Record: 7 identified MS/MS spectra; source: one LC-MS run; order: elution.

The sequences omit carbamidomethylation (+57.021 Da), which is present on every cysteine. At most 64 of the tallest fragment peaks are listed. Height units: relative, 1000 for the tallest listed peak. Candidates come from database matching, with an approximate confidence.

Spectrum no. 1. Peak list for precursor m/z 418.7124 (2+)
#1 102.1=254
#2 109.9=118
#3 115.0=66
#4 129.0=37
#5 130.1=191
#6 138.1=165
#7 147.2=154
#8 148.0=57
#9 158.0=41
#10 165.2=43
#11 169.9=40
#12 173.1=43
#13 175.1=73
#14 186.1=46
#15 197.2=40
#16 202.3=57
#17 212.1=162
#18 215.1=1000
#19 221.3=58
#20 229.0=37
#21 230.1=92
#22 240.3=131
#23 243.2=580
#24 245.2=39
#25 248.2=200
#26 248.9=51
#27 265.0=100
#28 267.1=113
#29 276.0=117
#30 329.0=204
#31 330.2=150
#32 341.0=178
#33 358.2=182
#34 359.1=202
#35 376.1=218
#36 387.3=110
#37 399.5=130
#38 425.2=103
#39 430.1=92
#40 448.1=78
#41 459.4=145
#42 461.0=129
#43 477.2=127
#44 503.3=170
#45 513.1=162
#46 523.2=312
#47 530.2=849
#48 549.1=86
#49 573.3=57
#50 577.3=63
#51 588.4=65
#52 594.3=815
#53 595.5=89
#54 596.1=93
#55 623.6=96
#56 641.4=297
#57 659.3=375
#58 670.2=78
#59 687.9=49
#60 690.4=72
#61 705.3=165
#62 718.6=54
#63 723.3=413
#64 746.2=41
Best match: LEAM[Oxidation]QTK
Confidence in the match: 0.99
Cleavages seen: 6 of 6; Observed mass: 835.410 Da
Fragment matches: {"147.2": "y1+", "248.2": "y2+", "376.1": "y3+", "523.2": "y4+", "594.3": "y5+", "723.3": "y6+", "243.2": "b2+", "690.4": "b6+", "129.0": "y1-H2O+", "130.1": "y1-NH3+", "230.1": "y2-H2O+", "358.2": "y3-H2O+", "577.3": "y5-NH3+", "705.3": "y6-H2O+", "215.1": "a2+"}

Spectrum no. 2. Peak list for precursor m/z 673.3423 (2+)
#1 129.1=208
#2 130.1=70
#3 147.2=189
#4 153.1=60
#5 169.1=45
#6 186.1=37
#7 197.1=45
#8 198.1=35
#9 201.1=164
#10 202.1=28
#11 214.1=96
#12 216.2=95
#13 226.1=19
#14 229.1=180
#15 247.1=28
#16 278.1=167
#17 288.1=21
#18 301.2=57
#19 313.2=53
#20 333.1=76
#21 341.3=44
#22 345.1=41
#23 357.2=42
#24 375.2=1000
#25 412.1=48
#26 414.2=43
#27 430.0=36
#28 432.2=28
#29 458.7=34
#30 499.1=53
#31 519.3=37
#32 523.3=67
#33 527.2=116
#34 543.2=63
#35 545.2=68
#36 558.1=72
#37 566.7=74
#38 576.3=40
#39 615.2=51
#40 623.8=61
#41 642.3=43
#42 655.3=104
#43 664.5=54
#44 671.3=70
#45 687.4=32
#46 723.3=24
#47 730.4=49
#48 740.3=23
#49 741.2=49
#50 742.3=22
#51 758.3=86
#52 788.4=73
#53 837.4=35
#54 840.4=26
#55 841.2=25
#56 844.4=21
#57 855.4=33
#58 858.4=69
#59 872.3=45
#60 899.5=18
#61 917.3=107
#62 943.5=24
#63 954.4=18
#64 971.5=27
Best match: VNSKEENGIPMK
Confidence in the match: 0.99
Cleavages seen: 11 of 11; Observed mass: 1344.670 Da
Fragment matches: {"147.2": "y1+", "278.1": "y2+", "375.2": "y3+", "545.2": "y5+", "788.4": "y7+", "917.3": "y8+", "523.3": "y9++", "566.7": "y10++", "623.8": "y11++", "214.1": "b2+", "301.2": "b3+", "687.4": "b6+", "858.4": "b8+", "971.5": "b9+", "129.1": "y1-H2O+", "357.2": "y3-H2O+", "527.2": "y5-H2O+", "642.3": "y6-NH3+", "899.5": "y8-H2O+", "197.1": "b2-NH3+", "840.4": "b8-H2O+", "954.4": "b9-NH3+", "186.1": "a2+", "943.5": "a9+"}

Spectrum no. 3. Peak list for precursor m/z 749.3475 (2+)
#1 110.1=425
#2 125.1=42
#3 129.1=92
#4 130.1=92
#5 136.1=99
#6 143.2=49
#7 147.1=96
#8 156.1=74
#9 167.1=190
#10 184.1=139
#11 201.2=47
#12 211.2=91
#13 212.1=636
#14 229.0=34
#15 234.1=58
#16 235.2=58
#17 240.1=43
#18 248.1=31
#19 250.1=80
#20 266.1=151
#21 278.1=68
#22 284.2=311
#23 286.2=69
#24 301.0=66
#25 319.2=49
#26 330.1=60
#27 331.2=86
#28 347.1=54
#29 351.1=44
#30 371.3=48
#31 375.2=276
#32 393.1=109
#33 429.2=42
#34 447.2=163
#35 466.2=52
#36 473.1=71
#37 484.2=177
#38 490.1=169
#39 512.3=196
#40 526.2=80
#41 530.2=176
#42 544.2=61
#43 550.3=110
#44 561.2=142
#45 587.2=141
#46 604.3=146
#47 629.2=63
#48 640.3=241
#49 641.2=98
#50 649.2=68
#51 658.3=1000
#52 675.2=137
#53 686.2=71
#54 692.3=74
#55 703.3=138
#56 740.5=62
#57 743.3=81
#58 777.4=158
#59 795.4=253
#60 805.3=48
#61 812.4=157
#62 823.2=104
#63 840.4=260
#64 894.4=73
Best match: FINM[Oxidation]NGLMADPMK
Confidence in the match: 0.90
Cleavages seen: 6 of 12; Observed mass: 1496.680 Da
Fragment matches: {"147.1": "y1+", "278.1": "y2+", "490.1": "y4+", "561.2": "y5+", "692.3": "y6+", "805.3": "y7+", "129.1": "y1-H2O+", "544.2": "y5-NH3+", "375.2": "y3+ or b3+", "675.2": "b6-H2O+ or y6-NH3+", "740.5": "prec-H2O++"}

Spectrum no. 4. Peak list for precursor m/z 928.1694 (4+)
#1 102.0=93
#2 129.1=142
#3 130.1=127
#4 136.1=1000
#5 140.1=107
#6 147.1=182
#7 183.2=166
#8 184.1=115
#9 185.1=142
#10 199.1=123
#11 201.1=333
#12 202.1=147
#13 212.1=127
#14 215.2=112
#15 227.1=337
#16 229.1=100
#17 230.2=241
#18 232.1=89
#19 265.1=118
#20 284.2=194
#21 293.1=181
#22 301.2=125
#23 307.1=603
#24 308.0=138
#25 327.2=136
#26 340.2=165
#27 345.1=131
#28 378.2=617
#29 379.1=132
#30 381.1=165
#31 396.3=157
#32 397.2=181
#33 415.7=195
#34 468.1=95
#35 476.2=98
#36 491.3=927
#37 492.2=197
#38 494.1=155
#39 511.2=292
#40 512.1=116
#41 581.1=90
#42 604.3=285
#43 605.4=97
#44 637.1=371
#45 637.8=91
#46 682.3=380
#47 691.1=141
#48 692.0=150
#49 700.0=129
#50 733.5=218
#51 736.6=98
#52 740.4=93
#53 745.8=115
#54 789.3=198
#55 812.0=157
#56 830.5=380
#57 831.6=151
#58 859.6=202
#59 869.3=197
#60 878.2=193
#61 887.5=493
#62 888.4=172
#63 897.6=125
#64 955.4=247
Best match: QTALDNEKDRDSHEDGDYYEVDINGPEILACK
Confidence in the match: 0.90
Cleavages seen: 11 of 31; Observed mass: 3708.648 Da
Fragment matches: {"147.1": "y1+", "307.1": "y2+", "378.2": "y3+", "491.3": "y4+", "604.3": "y5+", "733.5": "y6+", "830.5": "y7+", "887.5": "y8+", "230.2": "b2+", "301.2": "b3+", "878.2": "b15++", "129.1": "y1-H2O+", "212.1": "b2-H2O+", "397.2": "b4-NH3+", "511.2": "b5-H2O+", "897.6": "b16-H2O++", "136.1": "imm Y", "379.1": "y3+ isotope", "492.2": "y4+ isotope", "512.1": "b5-H2O+ isotope", "605.4": "y5+ isotope", "831.6": "y7+ isotope", "888.4": "y8+ isotope"}

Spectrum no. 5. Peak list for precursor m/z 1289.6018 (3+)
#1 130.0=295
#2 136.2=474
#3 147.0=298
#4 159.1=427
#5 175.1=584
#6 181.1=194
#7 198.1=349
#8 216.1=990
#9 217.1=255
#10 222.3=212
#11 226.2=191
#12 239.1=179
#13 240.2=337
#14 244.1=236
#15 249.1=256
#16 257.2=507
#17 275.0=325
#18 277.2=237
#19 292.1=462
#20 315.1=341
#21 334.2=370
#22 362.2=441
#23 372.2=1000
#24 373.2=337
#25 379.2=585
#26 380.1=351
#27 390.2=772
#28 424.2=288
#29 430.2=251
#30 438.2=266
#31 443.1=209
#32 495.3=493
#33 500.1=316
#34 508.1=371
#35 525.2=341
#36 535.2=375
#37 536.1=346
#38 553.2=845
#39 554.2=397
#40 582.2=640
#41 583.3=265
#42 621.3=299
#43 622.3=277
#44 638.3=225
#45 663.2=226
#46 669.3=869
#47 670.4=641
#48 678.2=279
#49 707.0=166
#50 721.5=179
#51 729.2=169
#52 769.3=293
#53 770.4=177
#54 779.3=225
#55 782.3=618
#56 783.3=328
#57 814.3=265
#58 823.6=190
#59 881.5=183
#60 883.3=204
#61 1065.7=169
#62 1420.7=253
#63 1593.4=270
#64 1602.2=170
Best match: SSSQYIESFWQSSQSQNFTAHDKQPSVLSSGYQK
Confidence in the match: 0.90
Cleavages seen: 11 of 33; Observed mass: 3865.784 Da
Fragment matches: {"275.0": "y2+", "438.2": "y3+", "495.3": "y4+", "582.2": "y5+", "669.3": "y6+", "782.3": "y7+", "881.5": "y8+", "1065.7": "y10+", "175.1": "b2+", "390.2": "b4+", "553.2": "b5+", "277.2": "b5++", "130.0": "y1-NH3+", "257.2": "y2-H2O+", "244.1": "b3-H2O+", "372.2": "b4-H2O+", "638.3": "a6+", "147.0": "y1+ or a2+", "136.2": "imm Y", "159.1": "imm W", "373.2": "b4-H2O+ isotope", "554.2": "b5+ isotope", "583.3": "y5+ isotope", "783.3": "y7+ isotope"}

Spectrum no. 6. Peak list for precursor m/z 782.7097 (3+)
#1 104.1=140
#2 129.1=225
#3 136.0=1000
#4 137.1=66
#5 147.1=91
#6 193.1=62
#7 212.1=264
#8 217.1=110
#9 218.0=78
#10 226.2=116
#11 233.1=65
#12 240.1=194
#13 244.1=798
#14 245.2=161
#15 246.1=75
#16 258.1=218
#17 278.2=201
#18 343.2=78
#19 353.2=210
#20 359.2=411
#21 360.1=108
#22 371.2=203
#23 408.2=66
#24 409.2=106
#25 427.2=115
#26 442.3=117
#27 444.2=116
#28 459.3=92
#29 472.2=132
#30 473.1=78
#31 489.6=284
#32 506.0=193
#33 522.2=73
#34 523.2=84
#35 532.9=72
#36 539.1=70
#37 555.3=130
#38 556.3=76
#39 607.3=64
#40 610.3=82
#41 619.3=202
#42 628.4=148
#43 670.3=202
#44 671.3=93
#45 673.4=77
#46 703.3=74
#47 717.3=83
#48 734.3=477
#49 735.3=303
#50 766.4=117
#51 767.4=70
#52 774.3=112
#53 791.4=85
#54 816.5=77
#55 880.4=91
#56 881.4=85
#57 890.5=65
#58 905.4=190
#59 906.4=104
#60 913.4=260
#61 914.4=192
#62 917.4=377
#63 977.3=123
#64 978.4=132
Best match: EKADAIYNMIGYPNFIM[Oxidation]DPK
Confidence in the match: 0.99
Cleavages seen: 12 of 19; Observed mass: 2345.107 Da
Fragment matches: {"147.1": "y1+", "244.1": "y2+", "359.2": "y3+", "619.3": "y5+", "766.4": "y6+", "880.4": "y7+", "977.3": "y8+", "258.1": "b2+", "444.2": "b4+", "628.4": "b6+", "791.4": "b7+", "905.4": "b8+", "734.3": "b13++", "129.1": "y1-H2O+", "240.1": "b2-H2O+", "427.2": "b4-NH3+", "610.3": "b6-H2O+", "774.3": "b7-NH3+", "104.1": "imm M", "136.0": "imm Y", "360.1": "y3+ isotope", "767.4": "y6+ isotope", "906.4": "b8+ isotope"}

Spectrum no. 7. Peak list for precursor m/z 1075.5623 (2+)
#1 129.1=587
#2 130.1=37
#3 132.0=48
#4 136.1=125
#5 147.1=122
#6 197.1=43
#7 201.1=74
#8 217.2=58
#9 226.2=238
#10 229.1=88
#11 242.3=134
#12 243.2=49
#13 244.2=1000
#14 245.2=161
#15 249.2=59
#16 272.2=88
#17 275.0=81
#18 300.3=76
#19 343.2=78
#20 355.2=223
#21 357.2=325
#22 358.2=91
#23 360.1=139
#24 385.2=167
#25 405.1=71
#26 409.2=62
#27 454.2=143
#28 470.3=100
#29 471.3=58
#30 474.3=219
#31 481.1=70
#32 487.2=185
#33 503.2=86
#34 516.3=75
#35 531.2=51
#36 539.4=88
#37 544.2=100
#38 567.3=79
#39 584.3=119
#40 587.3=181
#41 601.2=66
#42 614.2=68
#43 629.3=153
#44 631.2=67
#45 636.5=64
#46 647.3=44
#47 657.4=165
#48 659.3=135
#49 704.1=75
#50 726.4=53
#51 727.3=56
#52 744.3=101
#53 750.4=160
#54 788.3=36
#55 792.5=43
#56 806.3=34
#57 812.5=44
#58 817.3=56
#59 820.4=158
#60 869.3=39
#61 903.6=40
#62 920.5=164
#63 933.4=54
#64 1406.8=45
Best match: LKDLNCPFLEGLYITEPK
Confidence in the match: 0.99
Cleavages seen: 11 of 17; Observed mass: 2149.110 Da
Fragment matches: {"147.1": "y1+", "244.2": "y2+", "474.3": "y4+", "587.3": "y5+", "750.4": "y6+", "920.5": "y8+", "1406.8": "y12+", "704.1": "y12++", "242.3": "b2+", "357.2": "b3+", "470.3": "b4+", "584.3": "b5+", "744.3": "b6+", "129.1": "y1-H2O+", "226.2": "y2-H2O+", "355.2": "y3-H2O+", "903.6": "y8-NH3+", "516.3": "y9-H2O++", "567.3": "b5-NH3+", "726.4": "b6-H2O+", "727.3": "b6-NH3+", "136.1": "imm Y", "358.2": "b3+ isotope"}

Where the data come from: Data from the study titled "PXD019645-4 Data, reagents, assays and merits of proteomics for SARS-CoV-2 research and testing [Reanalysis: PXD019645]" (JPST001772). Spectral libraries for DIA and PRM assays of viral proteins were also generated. Peptides were produced with trypsin as the protease. Spectrometer: Orbitrap Fusion Lumos. Low-resolution MS/MS; allow 0.5 m/z on fragment masses.